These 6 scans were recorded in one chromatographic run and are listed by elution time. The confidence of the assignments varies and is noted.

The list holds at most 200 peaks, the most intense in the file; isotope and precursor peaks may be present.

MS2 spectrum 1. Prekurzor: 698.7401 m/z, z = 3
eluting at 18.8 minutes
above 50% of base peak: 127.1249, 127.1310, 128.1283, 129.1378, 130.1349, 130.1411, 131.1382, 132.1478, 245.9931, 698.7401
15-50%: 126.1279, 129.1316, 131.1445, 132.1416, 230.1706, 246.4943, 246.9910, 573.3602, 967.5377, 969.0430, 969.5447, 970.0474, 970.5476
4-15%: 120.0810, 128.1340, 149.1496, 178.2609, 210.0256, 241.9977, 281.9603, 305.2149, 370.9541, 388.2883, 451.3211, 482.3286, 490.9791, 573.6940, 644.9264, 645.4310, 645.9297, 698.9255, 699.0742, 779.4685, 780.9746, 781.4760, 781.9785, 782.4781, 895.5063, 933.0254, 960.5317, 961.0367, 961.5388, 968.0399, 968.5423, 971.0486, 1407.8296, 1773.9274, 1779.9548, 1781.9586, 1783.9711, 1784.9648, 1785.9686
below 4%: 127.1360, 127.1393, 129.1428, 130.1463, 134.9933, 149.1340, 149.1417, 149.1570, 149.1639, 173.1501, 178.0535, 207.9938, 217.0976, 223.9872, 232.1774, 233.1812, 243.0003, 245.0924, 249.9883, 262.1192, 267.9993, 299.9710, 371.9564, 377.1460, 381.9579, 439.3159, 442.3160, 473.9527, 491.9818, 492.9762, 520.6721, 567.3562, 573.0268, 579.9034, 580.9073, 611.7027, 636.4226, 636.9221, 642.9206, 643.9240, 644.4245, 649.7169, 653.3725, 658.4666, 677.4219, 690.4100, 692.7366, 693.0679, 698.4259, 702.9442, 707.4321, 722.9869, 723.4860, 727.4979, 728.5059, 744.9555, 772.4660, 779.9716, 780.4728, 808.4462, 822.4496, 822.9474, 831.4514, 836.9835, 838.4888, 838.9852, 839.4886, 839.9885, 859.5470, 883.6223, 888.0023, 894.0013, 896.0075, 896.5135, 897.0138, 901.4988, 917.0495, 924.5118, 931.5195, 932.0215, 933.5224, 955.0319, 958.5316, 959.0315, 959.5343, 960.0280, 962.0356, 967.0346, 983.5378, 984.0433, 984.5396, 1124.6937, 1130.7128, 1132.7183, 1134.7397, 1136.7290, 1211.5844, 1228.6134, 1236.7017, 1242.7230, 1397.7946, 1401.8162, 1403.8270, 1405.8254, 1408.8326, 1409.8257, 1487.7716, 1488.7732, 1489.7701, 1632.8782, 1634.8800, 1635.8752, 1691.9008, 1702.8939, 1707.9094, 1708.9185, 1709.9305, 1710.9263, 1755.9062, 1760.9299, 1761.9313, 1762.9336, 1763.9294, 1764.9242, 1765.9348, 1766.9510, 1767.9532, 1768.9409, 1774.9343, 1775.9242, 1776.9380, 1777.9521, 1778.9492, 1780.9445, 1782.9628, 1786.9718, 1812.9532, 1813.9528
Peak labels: 127.12 reporter ion; 128.13 reporter ion; 129.14 reporter ion; 127.13 reporter ion; 132.15 reporter ion; 131.14 reporter ion; 130.14 reporter ion; 130.13 reporter ion; 698.74 prec 3+; 132.14 reporter ion; 129.13 reporter ion; 126.13 reporter ion; 131.14 reporter ion; 573.36 y_7 3+; 699.07 prec 3+ isotope; 451.32 y_1; 120.08 immonium F; 305.21 tag ion; 128.13 reporter ion; 573.69 y_7 3+ isotope; 822.45 b_9 2+; 649.72 y_9 3+; 611.70 y_8 3+; 1211.58 b_8; 693.07 prec-H2O 3+ isotope; 883.62 y_2; 262.12 b_2; 692.74 prec-H2O 3+; 917.05 y_8 2+; 442.32 y_2 2+; 127.14 reporter ion; 658.47 y_3 2+; 245.09 b_2-NH3; 723.49 y_4 2+ isotope; 377.15 b_3; 129.14 reporter ion; 722.99 y_4 2+; 822.95 b_9 2+ isotope; 130.15 reporter ion; 127.14 reporter ion
Possible identities:
  FNDGTDEK(tmtpro)K(tmtpro)K(tmtpro) [tentative]

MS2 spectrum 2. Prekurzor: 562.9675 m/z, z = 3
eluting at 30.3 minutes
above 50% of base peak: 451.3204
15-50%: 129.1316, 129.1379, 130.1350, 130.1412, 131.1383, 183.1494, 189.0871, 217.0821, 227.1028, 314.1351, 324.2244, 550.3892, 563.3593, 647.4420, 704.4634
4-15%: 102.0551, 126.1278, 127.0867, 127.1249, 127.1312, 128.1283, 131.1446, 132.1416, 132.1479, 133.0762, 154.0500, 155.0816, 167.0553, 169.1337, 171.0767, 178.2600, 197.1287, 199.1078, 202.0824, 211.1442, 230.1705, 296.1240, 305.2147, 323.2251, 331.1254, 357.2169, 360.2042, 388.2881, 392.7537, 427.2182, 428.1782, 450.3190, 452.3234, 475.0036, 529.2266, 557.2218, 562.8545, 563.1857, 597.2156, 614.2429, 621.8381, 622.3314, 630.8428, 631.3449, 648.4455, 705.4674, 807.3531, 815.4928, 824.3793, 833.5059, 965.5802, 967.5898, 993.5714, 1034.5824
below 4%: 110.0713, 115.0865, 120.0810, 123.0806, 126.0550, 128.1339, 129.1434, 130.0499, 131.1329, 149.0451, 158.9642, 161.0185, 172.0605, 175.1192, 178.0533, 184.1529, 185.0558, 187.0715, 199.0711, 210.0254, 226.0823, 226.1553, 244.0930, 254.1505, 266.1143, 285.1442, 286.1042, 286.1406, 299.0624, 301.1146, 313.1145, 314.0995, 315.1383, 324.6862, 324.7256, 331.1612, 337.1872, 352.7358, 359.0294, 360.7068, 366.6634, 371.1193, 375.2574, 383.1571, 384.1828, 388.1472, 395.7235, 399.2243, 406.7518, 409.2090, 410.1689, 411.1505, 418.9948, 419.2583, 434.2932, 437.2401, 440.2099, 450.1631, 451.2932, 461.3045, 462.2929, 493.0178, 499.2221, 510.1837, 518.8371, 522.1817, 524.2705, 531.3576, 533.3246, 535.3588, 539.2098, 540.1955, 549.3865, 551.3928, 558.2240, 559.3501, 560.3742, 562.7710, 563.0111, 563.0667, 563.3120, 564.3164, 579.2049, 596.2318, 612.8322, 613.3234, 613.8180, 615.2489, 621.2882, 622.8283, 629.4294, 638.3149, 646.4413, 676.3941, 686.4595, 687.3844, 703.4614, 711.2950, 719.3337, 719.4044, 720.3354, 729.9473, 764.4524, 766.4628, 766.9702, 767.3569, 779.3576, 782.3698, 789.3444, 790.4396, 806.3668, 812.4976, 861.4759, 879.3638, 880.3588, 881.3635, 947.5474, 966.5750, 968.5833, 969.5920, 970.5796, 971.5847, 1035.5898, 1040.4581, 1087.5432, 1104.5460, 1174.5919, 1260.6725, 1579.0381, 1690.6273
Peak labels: 451.32 y_1; 647.44 y_3; 183.15 int. PI-CO; 704.46 y_4; 129.14 reporter ion; 550.39 y_2; 314.14 b_3; 130.14 reporter ion; 217.08 b_2; 324.22 y_3 2+; 189.09 a_2; 130.14 reporter ion; 227.10 int. EP; 129.13 reporter ion; 131.14 reporter ion; 169.13 int. PV-CO; 126.13 reporter ion; 131.14 reporter ion; 211.14 int. PI; 557.22 int. PESNE; 132.15 reporter ion; 630.84 y_9 2+; 132.14 reporter ion; 128.13 reporter ion; 127.12 reporter ion; 127.13 reporter ion; 428.18 int. PESN; 199.11 int. EP-CO; 452.32 y_1 isotope; 305.21 tag ion; 155.08 int. GP; 614.24 int. PESNEG; 705.47 y_4 isotope; 1034.58 y_7; 622.33 y_9-NH3 2+; 127.09 int. GP-CO; 833.51 y_5; 296.12 b_3-H2O; 102.06 immonium E; 621.84 y_9-H2O 2+; 648.45 y_3 isotope; 631.34 y_9 2+ isotope; 815.49 y_5-H2O; 331.13 int. ESN; 427.22 b_4; 197.13 int. PV; 202.08 int. SN; 551.39 y_2 isotope; 437.24 int. EPIP; 324.73 y_3 2+ isotope; 352.74 y_4 2+; 244.09 int. NE; 947.55 y_6; 638.31 int. PIPESN; 254.15 int. GPV; 399.22 a_4; 184.15 int. PI-CO isotope; 1040.46 b_10; 286.14 a_3; 622.83 y_9-NH3 2+ isotope; 313.11 int. ESN-H2O; 524.27 b_5; 226.08 int. NE-H2O; 1260.67 y_9; 128.13 reporter ion; 129.14 reporter ion; 315.14 b_3 isotope; 187.07 int. EG; 409.21 b_4-H2O; 1035.59 y_7 isotope; 558.22 int. PESNE isotope; 131.13 reporter ion; 199.07 b_2-H2O; 615.25 int. PESNEG isotope; 301.11 int. NEG; 687.38 y_10 2+; 629.43 y_3-H2O; 434.29 y_1-NH3; 388.15 int. SNEG
Possible identities:
  SEPIPESNEGPVK(tmtpro) [confident]
Backbone bonds with an ion: 11 of 12
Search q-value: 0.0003
Protein's organism: Mus musculus

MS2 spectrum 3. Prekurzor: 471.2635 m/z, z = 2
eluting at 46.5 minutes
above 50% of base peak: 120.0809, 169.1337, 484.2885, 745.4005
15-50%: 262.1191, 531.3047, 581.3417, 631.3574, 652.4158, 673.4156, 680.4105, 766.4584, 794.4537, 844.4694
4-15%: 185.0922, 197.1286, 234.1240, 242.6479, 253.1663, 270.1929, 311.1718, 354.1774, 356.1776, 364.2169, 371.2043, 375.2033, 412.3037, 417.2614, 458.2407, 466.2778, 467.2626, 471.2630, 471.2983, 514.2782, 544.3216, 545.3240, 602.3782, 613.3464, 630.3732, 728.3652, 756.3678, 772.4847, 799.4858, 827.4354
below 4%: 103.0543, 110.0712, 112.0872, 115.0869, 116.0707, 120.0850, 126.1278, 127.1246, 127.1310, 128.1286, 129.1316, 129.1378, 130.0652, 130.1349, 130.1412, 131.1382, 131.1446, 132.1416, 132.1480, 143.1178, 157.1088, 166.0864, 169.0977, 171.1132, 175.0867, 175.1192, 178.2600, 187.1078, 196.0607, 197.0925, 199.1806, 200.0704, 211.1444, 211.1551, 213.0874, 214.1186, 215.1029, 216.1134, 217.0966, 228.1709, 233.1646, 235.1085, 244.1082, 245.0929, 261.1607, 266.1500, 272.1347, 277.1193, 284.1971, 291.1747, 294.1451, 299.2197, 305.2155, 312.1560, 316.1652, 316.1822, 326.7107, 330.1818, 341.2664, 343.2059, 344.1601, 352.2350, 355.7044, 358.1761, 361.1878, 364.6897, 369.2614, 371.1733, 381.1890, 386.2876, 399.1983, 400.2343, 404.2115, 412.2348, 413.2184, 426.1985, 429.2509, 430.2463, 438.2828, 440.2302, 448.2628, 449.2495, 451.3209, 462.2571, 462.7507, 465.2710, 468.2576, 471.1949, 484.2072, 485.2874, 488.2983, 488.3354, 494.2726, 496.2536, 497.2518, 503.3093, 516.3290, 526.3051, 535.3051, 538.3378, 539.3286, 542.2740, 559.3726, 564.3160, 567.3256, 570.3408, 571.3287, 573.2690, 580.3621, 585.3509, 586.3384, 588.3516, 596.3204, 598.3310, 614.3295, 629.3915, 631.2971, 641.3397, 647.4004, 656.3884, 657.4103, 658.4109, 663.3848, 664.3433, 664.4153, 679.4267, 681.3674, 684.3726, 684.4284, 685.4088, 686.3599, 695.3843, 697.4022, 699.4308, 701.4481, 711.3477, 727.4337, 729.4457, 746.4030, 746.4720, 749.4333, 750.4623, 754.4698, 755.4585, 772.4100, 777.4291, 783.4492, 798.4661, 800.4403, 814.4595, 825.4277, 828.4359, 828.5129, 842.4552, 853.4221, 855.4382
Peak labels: 484.29 b_4; 581.34 b_5; 371.20 int. VRD; 458.24 y_4; 467.26 b_4-NH3; 471.26 prec 2+; 356.18 y_6-H2O 2+; 242.65 b_4 2+; 466.28 b_4-H2O; 375.20 b_7-H2O 2+; 361.19 y_3; 112.09 immonium R-NH3; 369.26 b_3; 130.13 reporter ion; 131.14 reporter ion; 291.17 b_5 2+; 130.14 reporter ion; 129.13 reporter ion; 157.11 y_1-H2O; 131.14 reporter ion; 129.14 reporter ion; 132.15 reporter ion; 711.35 y_6-H2O; 126.13 reporter ion; 468.26 int. VRDP; 127.12 reporter ion; 128.13 reporter ion; 132.14 reporter ion; 440.23 y_4-H2O; 352.24 b_3-NH3; 341.27 a_3; 175.12 y_1; 127.13 reporter ion; 564.32 b_5-NH3; 462.75 prec-NH3 2+; 573.27 y_5; 344.16 y_3-NH3; 485.29 b_4 isotope; 462.26 prec-H2O 2+
Possible identities:
  LVRDPEGR [leaning]

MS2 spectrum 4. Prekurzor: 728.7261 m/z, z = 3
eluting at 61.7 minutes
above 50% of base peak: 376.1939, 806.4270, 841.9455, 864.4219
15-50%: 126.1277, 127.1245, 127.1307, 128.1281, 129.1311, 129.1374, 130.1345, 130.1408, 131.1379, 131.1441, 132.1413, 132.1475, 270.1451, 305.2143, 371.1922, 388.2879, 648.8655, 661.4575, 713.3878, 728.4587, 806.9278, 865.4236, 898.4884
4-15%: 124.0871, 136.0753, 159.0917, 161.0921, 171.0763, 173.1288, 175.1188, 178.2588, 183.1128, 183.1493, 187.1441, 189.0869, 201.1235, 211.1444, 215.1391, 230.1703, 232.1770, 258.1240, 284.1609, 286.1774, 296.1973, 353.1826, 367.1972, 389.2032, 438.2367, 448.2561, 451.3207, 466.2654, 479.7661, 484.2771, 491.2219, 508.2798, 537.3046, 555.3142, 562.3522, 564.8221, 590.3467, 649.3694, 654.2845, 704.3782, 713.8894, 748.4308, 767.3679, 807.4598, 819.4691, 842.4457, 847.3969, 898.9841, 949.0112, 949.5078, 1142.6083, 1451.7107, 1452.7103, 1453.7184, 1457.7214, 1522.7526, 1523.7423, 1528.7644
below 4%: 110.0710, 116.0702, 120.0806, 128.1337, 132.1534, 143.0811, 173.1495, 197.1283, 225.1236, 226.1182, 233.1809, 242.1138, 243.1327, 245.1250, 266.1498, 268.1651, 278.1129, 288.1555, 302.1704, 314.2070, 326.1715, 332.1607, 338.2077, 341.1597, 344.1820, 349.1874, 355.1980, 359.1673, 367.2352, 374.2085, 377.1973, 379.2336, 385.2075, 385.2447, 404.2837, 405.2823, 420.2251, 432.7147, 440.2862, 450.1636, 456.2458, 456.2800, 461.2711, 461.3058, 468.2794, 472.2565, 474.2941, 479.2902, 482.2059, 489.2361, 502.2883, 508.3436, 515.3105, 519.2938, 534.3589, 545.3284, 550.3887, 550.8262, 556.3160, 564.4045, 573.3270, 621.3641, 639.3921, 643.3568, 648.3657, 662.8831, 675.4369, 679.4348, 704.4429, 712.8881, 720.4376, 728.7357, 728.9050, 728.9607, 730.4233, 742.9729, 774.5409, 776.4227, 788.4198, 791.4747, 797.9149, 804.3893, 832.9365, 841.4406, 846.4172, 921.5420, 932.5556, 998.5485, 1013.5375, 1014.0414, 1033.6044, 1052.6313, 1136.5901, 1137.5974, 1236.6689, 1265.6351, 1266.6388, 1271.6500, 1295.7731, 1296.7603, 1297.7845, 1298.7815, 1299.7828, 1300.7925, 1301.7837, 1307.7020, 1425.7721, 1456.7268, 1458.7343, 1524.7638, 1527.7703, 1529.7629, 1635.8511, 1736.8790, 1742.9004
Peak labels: 864.42 y_8; 376.19 y_4; 841.95 y_12 2+; 806.43 y_11 2+; 127.13 reporter ion; 132.15 reporter ion; 131.14 reporter ion; 126.13 reporter ion; 131.14 reporter ion; 648.87 y_9 2+; 132.14 reporter ion; 713.39 y_10 2+; 128.13 reporter ion; 371.19 b_4-H2O; 130.13 reporter ion; 129.14 reporter ion; 305.21 tag ion; 130.14 reporter ion; 270.15 b_3-H2O; 865.42 y_8 isotope; 127.12 reporter ion; 129.13 reporter ion; 898.49 y_13 2+; 806.93 y_11 2+ isotope; 189.09 b_2; 562.35 int. EK(tmtpro); 819.47 int. AWEK(tmtpro); 949.01 y_14 2+; 842.45 y_12 2+ isotope; 748.43 int. WEK(tmtpro); 389.20 b_4; 215.14 int. TL; 171.08 b_2-H2O; 201.12 int. TV; 159.09 immonium W; 484.28 b_5-H2O; 654.28 y_6; 649.37 y_9 2+ isotope; 284.16 int. TVT-H2O; 175.12 y_1; 187.14 int. TL-CO; 296.20 int. VTL-H2O; 949.51 y_14 2+ isotope; 713.89 y_10 2+ isotope; 161.09 a_2; 491.22 y_5; 183.15 int. PL-CO; 555.31 b_6-H2O; 286.18 int. TLA; 898.98 y_13 2+ isotope; 211.14 int. PL; 704.38 y_10-H2O 2+; 258.12 int. AW; 183.11 int. TV-H2O; 847.40 y_8-NH3; 173.13 int. TV-CO; 767.37 y_7; 136.08 immonium Y; 385.24 int. VTLA; 197.13 int. TL-H2O; 730.42 int. WEK(tmtpro)-H2O; 288.16 b_3; 502.29 b_5; 432.71 y_8 2+; 377.20 y_4 isotope; 302.17 int. TVT; 489.24 int. PLYD; 998.55 y_15 2+; 797.91 y_11-NH3 2+; 534.36 int. EK(tmtpro)-CO; 128.13 reporter ion; 132.15 reporter ion; 268.17 int. TLA-H2O; 245.13 y_2-NH3; 472.26 int. TLAW; 474.29 a_5; 545.33 a_6; 314.21 int. VTL; 1425.77 y_10; 359.17 y_4-NH3; 846.42 y_8-H2O; 573.33 b_6; 374.21 int. PLY; 556.32 b_6-H2O isotope; 832.94 y_12-H2O 2+
Possible identities:
  STVTLAWEK(tmtpro)PLYDGGSR [confident]
Backbone bonds with an ion: 13 of 16
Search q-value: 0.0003
Protein's organism: Mus musculus

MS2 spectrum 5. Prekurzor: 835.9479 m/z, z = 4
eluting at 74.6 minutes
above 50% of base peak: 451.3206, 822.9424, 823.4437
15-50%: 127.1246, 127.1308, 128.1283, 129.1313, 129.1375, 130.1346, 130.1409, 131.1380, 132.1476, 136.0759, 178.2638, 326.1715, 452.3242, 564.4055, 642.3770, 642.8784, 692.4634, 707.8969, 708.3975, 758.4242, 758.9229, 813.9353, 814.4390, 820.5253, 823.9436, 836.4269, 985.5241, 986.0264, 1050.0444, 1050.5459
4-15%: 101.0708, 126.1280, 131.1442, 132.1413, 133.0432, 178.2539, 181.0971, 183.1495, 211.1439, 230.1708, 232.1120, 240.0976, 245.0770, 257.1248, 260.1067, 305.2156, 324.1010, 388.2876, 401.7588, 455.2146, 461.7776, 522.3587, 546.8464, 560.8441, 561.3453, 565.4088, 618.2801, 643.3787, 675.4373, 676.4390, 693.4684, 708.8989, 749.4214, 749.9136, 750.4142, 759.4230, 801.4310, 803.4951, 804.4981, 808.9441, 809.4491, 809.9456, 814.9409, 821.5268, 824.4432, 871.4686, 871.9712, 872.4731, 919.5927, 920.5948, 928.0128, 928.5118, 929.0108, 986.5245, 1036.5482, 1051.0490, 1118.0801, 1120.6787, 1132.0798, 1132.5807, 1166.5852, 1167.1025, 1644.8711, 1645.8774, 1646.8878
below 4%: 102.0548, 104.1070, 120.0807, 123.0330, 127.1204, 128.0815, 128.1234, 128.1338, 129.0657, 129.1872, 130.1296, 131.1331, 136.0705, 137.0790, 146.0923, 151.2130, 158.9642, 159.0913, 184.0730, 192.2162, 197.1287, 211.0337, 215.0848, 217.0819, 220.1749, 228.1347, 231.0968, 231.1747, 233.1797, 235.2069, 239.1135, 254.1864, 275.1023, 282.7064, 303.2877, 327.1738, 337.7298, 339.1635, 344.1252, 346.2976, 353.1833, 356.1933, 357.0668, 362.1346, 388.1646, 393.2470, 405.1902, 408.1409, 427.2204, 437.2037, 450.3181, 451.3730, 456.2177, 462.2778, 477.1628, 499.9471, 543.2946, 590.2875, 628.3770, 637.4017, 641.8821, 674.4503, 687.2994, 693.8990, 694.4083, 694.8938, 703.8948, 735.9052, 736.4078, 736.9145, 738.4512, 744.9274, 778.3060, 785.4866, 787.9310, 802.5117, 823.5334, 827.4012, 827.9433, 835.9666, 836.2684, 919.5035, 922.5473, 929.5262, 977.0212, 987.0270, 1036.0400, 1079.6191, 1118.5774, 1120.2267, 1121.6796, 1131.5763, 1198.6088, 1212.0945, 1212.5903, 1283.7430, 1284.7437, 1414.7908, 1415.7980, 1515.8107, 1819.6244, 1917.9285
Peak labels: 823.44 b_11 2+ isotope; 451.32 y_1; 822.94 b_11 2+; 564.41 y_2; 823.94 b_11 2+ 2nd isotope; 129.14 reporter ion; 986.03 b_14 2+ isotope; 1050.55 b_15 2+ isotope; 130.14 reporter ion; 131.14 reporter ion; 326.17 int. PID; 136.08 immonium Y; 707.90 b_9 2+; 692.46 y_3; 642.38 b_8 2+; 127.12 reporter ion; 130.13 reporter ion; 128.13 reporter ion; 758.92 b_10 2+ isotope; 132.15 reporter ion; 127.13 reporter ion; 129.13 reporter ion; 985.52 b_14 2+; 1050.04 b_15 2+; 642.88 b_8 2+ isotope; 820.53 y_4; 708.40 b_9 2+ isotope; 758.42 b_10 2+; 452.32 y_1 isotope; 813.94 b_11-H2O 2+; 814.44 b_11-H2O 2+ isotope; 132.14 reporter ion; 1051.05 b_15 2+ 2nd isotope; 455.21 int. EPID; 986.52 b_14 2+ 2nd isotope; 871.47 b_12 2+; 560.84 b_7 2+; 928.51 b_13 2+ isotope; 928.01 b_13 2+; 565.41 y_2 isotope; 183.15 int. PI-CO; 803.50 y_4-NH3; 126.13 reporter ion; 131.14 reporter ion; 871.97 b_12 2+ isotope; 245.08 int. DE; 675.44 y_3-NH3; 561.35 b_7 2+ isotope; 749.91 b_10-NH3 2+; 232.11 int. C(cam)V-CO; 1645.88 b_11 isotope; 824.44 b_11 2+ 3rd isotope; 260.11 int. C(cam)V; 133.04 immonium C(cam); 814.94 b_11-H2O 2+ 2nd isotope; 749.42 b_10-H2O 2+; 693.47 y_3 isotope; 305.22 tag ion; 257.12 int. QQ; 1644.87 b_11; 929.01 b_13 2+ 2nd isotope; 821.53 y_4 isotope; 750.41 b_10-NH3 2+ isotope; 211.14 int. PI; 872.47 b_12 2+ 2nd isotope; 643.38 b_8 2+ 2nd isotope; 804.50 y_4-NH3 isotope; 920.59 y_5 isotope; 919.59 y_5; 1646.89 b_11 2nd isotope; 618.28 int. PIDEY; 676.44 y_3-NH3 isotope; 461.78 b_5 2+; 101.07 immonium Q; 708.90 b_9 2+ 2nd isotope; 759.42 b_10 2+ 2nd isotope; 324.10 int. YC(cam); 1120.68 b_7; 102.05 immonium E; 388.16 int. C(cam)VQ; 1079.62 y_6; 228.13 int. VQ; 987.03 b_14 2+ 3rd isotope; 456.22 int. EPID isotope; 217.08 int. DE-CO; 1121.68 b_7 isotope; 408.14 int. DEY; 327.17 int. PID isotope; 1283.74 b_8; 1414.79 b_9; 802.51 y_4-H2O; 137.08 immonium Y isotope; 120.08 immonium F; 919.50 b_13-NH3 2+; 1131.58 b_16 2+; 282.71 y_2 2+; 128.13 reporter ion; 462.28 b_5 2+ isotope; 1284.74 b_8 isotope; 922.55 b_5; 674.45 y_3-H2O; 1415.80 b_9 isotope; 778.31 int. PIDEYC(cam); 127.12 reporter ion; 231.10 int. TE; 130.13 reporter ion; 131.13 reporter ion; 356.19 int. VQQ; 128.12 reporter ion
Possible identities:
  K(tmtpro)RGFEVVYMTEPIDEYC(cam)VQQLK(tmtpro) [tentative]
  (tmtpro)-KRGFEVVYMTEPIDEYC(cam)VQQLK(tmtpro) [doubtful]
Localization is not certain.
Protein's organism: Mus musculus

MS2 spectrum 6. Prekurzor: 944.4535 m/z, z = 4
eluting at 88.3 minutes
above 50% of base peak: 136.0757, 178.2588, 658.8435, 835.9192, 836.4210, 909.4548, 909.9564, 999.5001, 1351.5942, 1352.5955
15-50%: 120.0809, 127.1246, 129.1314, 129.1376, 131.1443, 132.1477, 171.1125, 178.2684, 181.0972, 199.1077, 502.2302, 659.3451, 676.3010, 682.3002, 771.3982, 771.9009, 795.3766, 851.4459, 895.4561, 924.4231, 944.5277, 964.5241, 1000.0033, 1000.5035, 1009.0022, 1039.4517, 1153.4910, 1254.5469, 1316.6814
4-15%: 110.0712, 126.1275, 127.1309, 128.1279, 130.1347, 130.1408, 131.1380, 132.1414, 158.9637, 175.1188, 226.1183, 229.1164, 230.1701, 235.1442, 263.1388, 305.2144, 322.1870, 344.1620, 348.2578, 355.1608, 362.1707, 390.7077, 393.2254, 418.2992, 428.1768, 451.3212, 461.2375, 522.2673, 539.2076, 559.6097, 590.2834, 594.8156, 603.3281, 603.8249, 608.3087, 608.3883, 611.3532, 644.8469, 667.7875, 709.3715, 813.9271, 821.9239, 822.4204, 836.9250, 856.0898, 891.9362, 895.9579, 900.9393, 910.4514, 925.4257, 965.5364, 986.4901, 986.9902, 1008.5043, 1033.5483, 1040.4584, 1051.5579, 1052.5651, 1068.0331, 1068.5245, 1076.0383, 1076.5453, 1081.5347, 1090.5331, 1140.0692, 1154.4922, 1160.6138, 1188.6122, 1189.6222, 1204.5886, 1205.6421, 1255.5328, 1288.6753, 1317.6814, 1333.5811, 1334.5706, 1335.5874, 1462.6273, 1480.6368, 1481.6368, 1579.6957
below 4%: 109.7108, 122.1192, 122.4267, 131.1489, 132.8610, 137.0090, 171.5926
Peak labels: 835.92 b_12 2+; 909.45 b_13 2+; 1351.59 y_11; 658.84 b_9 2+; 909.96 b_13 2+ isotope; 836.42 b_12 2+ isotope; 136.08 immonium Y; 1352.60 y_11 isotope; 1316.68 b_9; 676.30 y_11 2+; 659.35 b_9 2+ isotope; 682.30 y_5; 120.08 immonium F; 771.40 b_11 2+; 924.42 y_7; 851.45 b_5; 131.14 reporter ion; 127.12 reporter ion; 181.10 int. PT-H2O; 1254.55 y_10; 795.38 y_6; 1153.49 y_9; 132.15 reporter ion; 964.52 b_6; 129.14 reporter ion; 129.13 reporter ion; 502.23 int. PQEF; 1039.45 y_8; 771.90 b_11 2+ isotope; 171.11 int. PT-CO; 199.11 int. PT; 126.13 reporter ion; 132.14 reporter ion; 127.13 reporter ion; 130.14 reporter ion; 130.13 reporter ion; 355.16 int. PQE; 1317.68 b_9 isotope; 175.12 y_1; 1051.56 b_7; 131.14 reporter ion; 128.13 reporter ion; 1334.57 y_11-NH3; 235.14 int. YV-CO; 836.93 b_12 2+ 2nd isotope; 1480.64 y_12; 910.45 b_13 2+ 2nd isotope; 393.23 y_3; 344.16 int. FP(ox)T-H2O; 1154.49 y_9 isotope; 322.19 y_2; 110.07 immonium H; 1481.64 y_12 isotope; 1052.57 b_7 isotope; 1033.55 b_7-H2O; 418.30 b_1; 305.21 tag ion; 226.12 int. QP; 594.82 b_8 2+; 263.14 int. YV; 362.17 int. FP(ox)T; 925.43 y_7 isotope; 1288.68 a_9; 900.94 b_13-NH3 2+; 1189.62 b_8 isotope; 667.79 y_11-NH3 2+; 1188.61 b_8; 1462.63 y_12-H2O; 1333.58 y_11-H2O; 709.37 b_3; 522.27 y_4; 428.18 int. PTND; 229.12 int. VE; 1579.70 y_13; 1040.46 y_8 isotope; 131.15 reporter ion
Possible identities:
  (tmtpro)-LC(cam)MAALSHQPQEFP(ox)TYVEPTNDEIC(cam)EAFR picked at isotope +1 [fairly confident]
Backbone bonds with an ion: 23 of 28
Protein's organism: Mus musculus

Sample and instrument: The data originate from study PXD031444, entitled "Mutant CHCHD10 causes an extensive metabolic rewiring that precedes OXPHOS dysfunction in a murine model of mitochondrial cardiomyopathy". The specimen is from Mus musculus. Experimental condition: material: heart. The protease here was trypsin. The instrument was Orbitrap Fusion Lumos, and the fragmentation method was HCD.